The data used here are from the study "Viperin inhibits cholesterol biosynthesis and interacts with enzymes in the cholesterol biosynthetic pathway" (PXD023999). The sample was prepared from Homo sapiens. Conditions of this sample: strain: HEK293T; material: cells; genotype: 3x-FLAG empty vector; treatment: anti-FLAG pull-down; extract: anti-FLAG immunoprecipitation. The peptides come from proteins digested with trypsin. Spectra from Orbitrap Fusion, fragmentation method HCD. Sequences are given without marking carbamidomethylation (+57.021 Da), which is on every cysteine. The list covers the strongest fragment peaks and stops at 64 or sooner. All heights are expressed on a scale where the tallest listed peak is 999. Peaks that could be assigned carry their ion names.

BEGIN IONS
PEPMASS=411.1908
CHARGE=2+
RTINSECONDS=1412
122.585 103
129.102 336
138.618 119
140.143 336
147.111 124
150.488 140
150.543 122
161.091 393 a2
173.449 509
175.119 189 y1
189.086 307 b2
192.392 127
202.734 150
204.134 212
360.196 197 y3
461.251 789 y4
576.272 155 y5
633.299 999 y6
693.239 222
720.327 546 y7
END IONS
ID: TSGDTNAR
Assignment confidence: secure
PTMs: none
Formula: C30H52N12O15
Theoretical neutral mass: 820.3675 Da
Backbone bonds with an ion: 6 of 7
Protein match: Nuclear pore complex protein Nup93 (NUP93, Q8N1F7)
Position in protein: 803-810
Observed mass: 820.367 Da
Order not shown by the fragments: N6-A7